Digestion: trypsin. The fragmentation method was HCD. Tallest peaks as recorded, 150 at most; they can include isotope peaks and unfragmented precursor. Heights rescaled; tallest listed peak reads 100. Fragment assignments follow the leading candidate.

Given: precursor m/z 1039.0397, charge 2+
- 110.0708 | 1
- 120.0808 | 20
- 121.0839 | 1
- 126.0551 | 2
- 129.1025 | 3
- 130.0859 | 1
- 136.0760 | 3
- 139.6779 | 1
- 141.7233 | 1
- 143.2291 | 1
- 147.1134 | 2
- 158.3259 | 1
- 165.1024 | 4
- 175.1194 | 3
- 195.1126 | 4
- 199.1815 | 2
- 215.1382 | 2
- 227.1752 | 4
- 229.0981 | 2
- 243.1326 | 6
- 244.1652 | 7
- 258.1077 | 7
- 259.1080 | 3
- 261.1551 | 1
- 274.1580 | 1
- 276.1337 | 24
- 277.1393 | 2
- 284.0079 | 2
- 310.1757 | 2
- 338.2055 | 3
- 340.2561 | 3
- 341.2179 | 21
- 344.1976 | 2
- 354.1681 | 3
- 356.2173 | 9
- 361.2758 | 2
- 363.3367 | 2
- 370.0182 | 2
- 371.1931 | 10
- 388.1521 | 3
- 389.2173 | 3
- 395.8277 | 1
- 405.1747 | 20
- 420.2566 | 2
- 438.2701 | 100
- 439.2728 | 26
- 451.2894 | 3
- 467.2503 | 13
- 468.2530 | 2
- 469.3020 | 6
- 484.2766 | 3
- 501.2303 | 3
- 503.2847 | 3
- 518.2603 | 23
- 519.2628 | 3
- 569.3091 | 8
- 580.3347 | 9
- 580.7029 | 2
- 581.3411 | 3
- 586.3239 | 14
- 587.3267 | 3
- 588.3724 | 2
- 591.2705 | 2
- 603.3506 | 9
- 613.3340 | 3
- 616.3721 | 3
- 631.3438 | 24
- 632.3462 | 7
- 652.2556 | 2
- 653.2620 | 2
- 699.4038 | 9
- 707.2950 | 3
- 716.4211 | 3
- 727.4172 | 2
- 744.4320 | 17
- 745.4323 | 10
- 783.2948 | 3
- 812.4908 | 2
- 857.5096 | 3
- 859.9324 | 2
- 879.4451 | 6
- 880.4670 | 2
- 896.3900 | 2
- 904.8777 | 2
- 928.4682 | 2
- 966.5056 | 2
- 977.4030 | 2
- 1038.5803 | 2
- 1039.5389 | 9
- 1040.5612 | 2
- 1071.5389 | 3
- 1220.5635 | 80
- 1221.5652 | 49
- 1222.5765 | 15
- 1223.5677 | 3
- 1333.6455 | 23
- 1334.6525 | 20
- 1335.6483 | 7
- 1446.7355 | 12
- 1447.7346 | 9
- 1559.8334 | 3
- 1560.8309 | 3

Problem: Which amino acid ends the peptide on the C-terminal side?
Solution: The residue is lysine (K).

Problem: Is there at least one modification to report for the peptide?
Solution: Nope.

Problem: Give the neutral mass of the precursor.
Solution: Computed: 2076.065 Da. Method: (m/z − 1.00728) × 2.

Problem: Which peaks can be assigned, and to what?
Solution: 147.1134 = y1, 244.1652 = y2, 341.2179 = y3, 438.2701 = y4, 569.3091 = y5, 879.4451 = y7, 1220.5635 = y10, 1333.6455 = y11, 1446.7355 = y12, 1559.8334 = y13, 276.1337 = b2, 405.1747 = b3, 518.2603 = b4, 631.3438 = b5, 744.4320 = b6, 857.5096 = b7, 129.1025 = y1-H2O, 130.0859 = y1-NH3, 420.2566 = y4-H2O, 388.1521 = b3-NH3, 501.2303 = b4-NH3, 613.3340 = b5-H2O, 603.3506 = a5, 195.1126 = int. PP, 199.1815 = int. LL-CO, 215.1382 = int. EL-CO, 227.1752 = int. LL, 229.0981 = int. MP, 243.1326 = int. EL, 258.1077 = int. QE, 338.2055 = int. ELL-H2O, 340.2561 = int. LLL, 356.2173 = int. ELL, 371.1931 = int. QEL, 469.3020 = int. ELLL, 484.2766 = int. QELL, 652.2556 = int. PEDYF, 120.0808 = imm(F), 136.0760 = imm(Y), 121.0839 = imm(F) M+1, 259.1080 = int. QE M+1, 277.1393 = b2 M+1, 439.2728 = y4 M+1, 519.2628 = b4 M+1, 632.3462 = b5 M+1, 745.4323 = b6 M+1, 1221.5652 = y10 M+1, 1222.5765 = y10 M+2, 1334.6525 = y11 M+1, 1335.6483 = y11 M+2, 1447.7346 = y12 M+1, 1560.8309 = y13 M+1

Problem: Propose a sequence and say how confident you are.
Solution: {"FQELLLLPEDYFMPPPK": "99%"}

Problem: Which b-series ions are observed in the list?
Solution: b2, b3, b4, b5, b6 and b7.